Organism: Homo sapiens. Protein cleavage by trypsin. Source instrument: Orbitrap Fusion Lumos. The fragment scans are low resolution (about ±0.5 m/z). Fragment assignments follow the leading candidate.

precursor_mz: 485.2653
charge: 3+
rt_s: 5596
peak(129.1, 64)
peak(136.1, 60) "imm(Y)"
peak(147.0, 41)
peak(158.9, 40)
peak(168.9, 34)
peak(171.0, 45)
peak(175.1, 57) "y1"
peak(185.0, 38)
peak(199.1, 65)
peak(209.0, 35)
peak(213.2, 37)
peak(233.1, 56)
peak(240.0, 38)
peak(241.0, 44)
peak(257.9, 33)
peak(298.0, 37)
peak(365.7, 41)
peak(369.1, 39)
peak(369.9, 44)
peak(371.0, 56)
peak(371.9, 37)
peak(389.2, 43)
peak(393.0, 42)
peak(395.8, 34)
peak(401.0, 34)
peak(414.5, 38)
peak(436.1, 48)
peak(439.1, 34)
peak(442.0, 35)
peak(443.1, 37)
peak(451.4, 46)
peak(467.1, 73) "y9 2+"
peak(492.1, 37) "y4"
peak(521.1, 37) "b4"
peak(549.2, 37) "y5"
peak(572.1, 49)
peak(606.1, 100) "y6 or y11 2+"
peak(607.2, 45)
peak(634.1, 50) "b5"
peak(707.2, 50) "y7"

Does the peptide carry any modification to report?
The answer is no.

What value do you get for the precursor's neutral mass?
Mass (neutral) 1452.774 Da, computed as (m/z − 1.00728) × 3.

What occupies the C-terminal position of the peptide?
It is arginine (R).

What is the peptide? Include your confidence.
KNDYIITGGGFLR
Estimated confidence: almost certain

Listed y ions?
y1, y4, y5, y7 and y9.

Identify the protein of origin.
Protein mono-ADP-ribosyltransferase PARP14 (PARP14, Q460N5), residues 1282 to 1294.